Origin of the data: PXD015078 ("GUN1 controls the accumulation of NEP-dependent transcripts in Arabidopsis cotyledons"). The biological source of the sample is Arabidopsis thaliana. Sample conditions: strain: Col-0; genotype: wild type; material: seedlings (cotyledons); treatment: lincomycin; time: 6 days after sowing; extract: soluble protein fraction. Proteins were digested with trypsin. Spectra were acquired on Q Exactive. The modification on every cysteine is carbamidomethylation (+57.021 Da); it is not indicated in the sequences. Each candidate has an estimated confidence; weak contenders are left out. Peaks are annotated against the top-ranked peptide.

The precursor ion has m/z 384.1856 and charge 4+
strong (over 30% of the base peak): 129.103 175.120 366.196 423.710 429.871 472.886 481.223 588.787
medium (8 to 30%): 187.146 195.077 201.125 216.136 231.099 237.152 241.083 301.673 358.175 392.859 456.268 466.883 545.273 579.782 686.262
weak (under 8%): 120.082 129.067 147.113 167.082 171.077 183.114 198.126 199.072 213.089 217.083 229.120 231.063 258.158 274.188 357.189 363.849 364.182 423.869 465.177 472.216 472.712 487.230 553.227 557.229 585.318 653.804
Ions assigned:
- 175.120: y1+
- 198.126: internal SK-H2O
- 199.072: internal ES-H2O
- 201.125: a2+
- 216.136: internal SK
- 217.083: internal ES
- 229.120: b2+
- 231.063: internal DD
- 237.152: y4++
- 301.673: y5++
- 357.189: y6-H2O++
- 363.849: y9+++
- 364.182: y9+++ isotope
- 366.196: y6++
- 392.859: y10+++
- 423.710: y7++
- 456.268: y4-NH3+
- 472.216: y8-H2O++
- 472.712: y8-NH3++
- 481.223: y8++
- 545.273: y9++
- 579.782: y10-H2O++
- 585.318: y5-NH3+
- 588.787: y10++
Ranked matches:
  VEESKDDEEAARR (firm, 99%)
PTMs: none
Intensity explained: 60%
Bond coverage: 9 of 12